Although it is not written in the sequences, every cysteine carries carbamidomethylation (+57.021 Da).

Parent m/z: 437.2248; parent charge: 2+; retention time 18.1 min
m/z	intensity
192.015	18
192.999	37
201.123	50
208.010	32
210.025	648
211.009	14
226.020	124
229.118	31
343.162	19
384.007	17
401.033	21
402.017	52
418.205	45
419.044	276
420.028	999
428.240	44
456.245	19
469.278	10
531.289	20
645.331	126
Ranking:
1) DINIQDR | 90%
PTMs: none
Calculated mass: 872.4352 Da
Mass error: -0.2 ppm
Share of listed intensity explained: 12%
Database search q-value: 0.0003
Observed mass: 872.435 Da
Fragment annotation: y5 at 645.331, a2 at 201.123, y3 at 418.205, b2 at 229.118, y4 at 531.289, b3 at 343.162, b4 at 456.245

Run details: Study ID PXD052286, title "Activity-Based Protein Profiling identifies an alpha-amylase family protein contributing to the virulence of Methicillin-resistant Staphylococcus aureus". Sample from Staphylococcus aureus. Activity-based protein profiling was used to find active retaining glycosidases in methicillin-resistant Staphylococcus aureus as possible drug targets. Live USA300 JE2 cells were labelled with a cocktail of three biotinylated glycosidase probes or with DMSO vehicle, in three biological replicates, and the probe-bound proteins were enriched on streptavidin and identified by LC-MS/MS. Candidate enzymes were then tested by CRISPRi silencing for growth, biofilm formation and virulence. Sample conditions: strain: USA300 JE2; material: cells; medium: tryptic soy agar with 100 mM MgCl2; time: 24 h growth; extract: streptavidin enrichment of probe-labelled proteins. Cleavage enzyme: trypsin. MS instrument: LTQ Orbitrap | fragmentation: CID.